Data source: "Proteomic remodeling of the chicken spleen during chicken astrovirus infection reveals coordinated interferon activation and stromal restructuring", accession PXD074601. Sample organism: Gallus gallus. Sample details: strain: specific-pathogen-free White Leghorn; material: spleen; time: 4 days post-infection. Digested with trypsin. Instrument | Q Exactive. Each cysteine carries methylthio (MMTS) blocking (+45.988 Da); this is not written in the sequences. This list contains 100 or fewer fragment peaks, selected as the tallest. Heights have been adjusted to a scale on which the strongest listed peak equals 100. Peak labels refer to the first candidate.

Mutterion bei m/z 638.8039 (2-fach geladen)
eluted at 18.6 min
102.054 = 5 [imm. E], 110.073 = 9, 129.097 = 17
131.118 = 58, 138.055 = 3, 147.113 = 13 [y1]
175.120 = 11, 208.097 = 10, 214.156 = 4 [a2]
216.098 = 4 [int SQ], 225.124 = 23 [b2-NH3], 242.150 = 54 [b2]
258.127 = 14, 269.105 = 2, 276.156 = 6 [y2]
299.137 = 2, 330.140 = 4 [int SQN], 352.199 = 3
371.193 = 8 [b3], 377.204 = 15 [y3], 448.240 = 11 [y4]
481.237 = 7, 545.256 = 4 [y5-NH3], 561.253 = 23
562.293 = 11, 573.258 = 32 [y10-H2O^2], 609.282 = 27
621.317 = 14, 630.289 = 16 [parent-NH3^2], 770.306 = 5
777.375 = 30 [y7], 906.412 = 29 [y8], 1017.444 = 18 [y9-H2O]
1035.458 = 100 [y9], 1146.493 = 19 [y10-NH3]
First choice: LQEESQNATEK, probability 99%
PTMs: none; Calculated mass: 1275.5943 Da; Error: -0.8 ppm; Explained intensity: 65%; From protein: Signal induced proliferation associated 1 like 1 (SIPA1L1, A0A8V0ZPU5); Observed mass: 1275.593 Da